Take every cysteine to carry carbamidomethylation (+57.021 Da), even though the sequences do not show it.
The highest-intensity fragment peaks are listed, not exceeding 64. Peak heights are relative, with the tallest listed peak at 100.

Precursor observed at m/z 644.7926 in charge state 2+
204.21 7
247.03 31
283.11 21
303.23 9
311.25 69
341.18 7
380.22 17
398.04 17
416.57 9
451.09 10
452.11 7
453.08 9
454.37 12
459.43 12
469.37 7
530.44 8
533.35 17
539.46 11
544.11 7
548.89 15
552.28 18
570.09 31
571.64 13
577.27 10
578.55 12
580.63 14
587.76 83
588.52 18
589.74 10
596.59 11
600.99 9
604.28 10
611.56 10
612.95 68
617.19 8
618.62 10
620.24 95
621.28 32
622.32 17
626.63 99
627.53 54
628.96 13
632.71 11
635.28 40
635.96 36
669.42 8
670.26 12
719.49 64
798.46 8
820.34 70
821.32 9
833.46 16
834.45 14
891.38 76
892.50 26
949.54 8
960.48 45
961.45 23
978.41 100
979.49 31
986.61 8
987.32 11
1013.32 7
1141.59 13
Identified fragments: 204.21 = y2 +GK | 303.23 = y3 +V | 533.35 = y5 +DD | 620.24 = y6 +S | 719.49 = y7 +V | 820.34 = y8 +T | 891.38 = y9 +A | 978.41 = y10 +S | 1141.59 = y11 +Y | 398.04 = b3 +M[Oxidation]YS | 570.09 = b5 +AT | 669.42 = b6 +V | 451.09 = b4-H2O | 283.11 = a2 | 635.96 = precursor-H2O^2 | 621.28 = y6 13C | 821.32 = y8 13C | 892.50 = y9 13C | 979.49 = y10 13C
Peptide call: M[Oxidation]YSATVSDDVGK
Probability correct: 99%
Elemental formula: C53H85N13O22S | Calculated monoisotopic mass: 1287.5653 Da | Bonds covered: 9 of 11 | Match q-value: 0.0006 | Observed mass: 1287.571 Da | Order not fixed by the main ion series: G11-K12

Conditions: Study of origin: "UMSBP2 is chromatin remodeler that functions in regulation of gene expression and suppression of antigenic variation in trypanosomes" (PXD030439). The origin of the sample is Trypanosoma brucei. Protein cleavage by trypsin. The peptide ions were fragmented by CID; the mass spectrometer was LTQ Orbitrap. Fragment m/z values are accurate only to about 0.5.